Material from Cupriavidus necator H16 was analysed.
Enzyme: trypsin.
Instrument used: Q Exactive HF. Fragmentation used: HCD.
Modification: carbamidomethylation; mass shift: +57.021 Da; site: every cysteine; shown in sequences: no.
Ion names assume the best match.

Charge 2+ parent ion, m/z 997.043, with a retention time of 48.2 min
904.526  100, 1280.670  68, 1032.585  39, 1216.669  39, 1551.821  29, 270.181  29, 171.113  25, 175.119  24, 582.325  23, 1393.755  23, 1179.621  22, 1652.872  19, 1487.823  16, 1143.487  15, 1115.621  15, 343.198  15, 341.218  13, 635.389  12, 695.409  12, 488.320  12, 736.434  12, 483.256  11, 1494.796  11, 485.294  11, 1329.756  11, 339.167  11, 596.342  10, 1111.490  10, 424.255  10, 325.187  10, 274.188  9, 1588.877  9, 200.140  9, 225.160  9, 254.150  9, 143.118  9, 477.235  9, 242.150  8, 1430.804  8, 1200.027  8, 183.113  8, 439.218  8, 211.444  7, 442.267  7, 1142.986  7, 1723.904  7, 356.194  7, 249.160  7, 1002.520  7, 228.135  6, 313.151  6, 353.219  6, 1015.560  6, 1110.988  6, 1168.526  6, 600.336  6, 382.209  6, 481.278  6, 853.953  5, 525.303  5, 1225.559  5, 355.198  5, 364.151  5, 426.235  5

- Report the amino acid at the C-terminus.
  R (arginine).

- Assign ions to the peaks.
  y8+ 904.53; y11+ 1280.67; y9+ 1032.59; y11-CH4SO+ 1216.67; y14+ 1551.82; b3+ 270.18; b2+ 171.11; y1+ 175.12; b7-H2O+ 582.33; y12+ 1393.76; y10+ 1179.62; y15+ 1652.87; y14-CH4SO+ 1487.82; y10-CH4SO+ 1115.62; AVAT internal 343.20; b4+ 341.22; y5+ 635.39; b8-H2O+ 695.41; y4+ 488.32; y6+ 736.43; y13+ 1494.80; y12-CH4SO+ 1329.76; b5-H2O+ 424.26; y2+ 274.19; y15-CH4SO+ 1588.88; a2+ 143.12; AVA internal 242.15; y13-CH4SO+ 1430.80; b5+ 442.27; y16+ 1723.90; y9-NH3+ 1015.56; b7+ 600.34; b6-H2O+ 481.28

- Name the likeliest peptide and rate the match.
  VAVATGTITM[Oxidation]QPATFTLVR
Reliability: 99%

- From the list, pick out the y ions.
  y1, y2, y4, y5, y6, y8, y9, y10, y11, y12, y13, y14, y15 and y16.

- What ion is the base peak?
  m/z 904.526 is identified as y8+, representing the last 8 residues (PATFTLVR), charge 1+.